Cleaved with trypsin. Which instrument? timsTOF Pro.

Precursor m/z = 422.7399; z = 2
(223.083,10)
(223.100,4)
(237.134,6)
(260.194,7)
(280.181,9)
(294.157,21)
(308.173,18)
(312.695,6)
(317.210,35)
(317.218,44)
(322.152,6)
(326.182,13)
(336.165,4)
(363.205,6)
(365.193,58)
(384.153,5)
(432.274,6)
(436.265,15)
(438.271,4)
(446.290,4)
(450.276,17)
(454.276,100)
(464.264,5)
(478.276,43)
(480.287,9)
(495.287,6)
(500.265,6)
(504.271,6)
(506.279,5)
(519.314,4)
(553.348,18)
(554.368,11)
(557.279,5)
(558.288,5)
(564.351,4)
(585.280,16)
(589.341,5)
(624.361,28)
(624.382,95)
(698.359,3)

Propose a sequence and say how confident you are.
GYAVHGIK (0.99)

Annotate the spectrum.
237.134,int. VH
260.194,y2
294.157,int. VHG
308.173,int. AVH
312.695,y6 2+
317.218,y3
365.193,int. AVHG
436.265,y4-H2O
454.276,y4
553.348,y5
557.279,a6
585.280,b6
624.382,y6
698.359,b7